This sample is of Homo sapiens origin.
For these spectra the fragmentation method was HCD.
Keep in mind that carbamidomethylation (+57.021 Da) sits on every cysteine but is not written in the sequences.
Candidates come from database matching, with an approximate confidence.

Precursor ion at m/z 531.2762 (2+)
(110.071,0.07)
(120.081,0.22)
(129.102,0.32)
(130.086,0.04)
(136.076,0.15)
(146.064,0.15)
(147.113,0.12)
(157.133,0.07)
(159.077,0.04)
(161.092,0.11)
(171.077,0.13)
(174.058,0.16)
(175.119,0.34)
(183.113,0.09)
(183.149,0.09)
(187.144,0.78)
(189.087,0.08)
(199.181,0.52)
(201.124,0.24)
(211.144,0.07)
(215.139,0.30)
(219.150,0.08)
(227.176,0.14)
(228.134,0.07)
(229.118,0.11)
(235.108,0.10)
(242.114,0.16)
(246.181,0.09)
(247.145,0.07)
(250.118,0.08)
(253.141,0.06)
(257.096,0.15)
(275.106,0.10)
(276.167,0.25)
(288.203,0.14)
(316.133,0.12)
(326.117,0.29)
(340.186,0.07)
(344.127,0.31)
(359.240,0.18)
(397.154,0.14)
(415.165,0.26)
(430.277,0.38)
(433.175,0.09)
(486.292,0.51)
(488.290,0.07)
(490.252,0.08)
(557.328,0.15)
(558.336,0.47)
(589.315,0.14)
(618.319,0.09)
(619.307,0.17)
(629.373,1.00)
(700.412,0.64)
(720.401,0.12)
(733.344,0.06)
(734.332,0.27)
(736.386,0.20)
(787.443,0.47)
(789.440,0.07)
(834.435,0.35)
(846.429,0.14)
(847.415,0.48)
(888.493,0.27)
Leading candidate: (+42.01)-MTSAAQAALR (very high, 99%)
Modifications: acetylation on the N-terminus; Theoretical neutral mass: 1060.5335 Da; Protein match: Replication factor C subunit 4 (RFC4, P35249); Protein's organism: Homo sapiens; Measured neutral mass: 1060.538 Da; Order not shown by the fragments: none
Fragment assignments: a1 (146.06) | b1 (174.06) | y1 (175.12) | b2-H2O (257.10) | b2 (275.11) | y2 (288.20) | b3-H2O (344.13) | y3 (359.24) | b4-H2O (415.17) | y4 (430.28) | b4 (433.18) | y5 (558.34) | y6 (629.37) | y7 (700.41) | y8 (787.44) | y9 (888.49)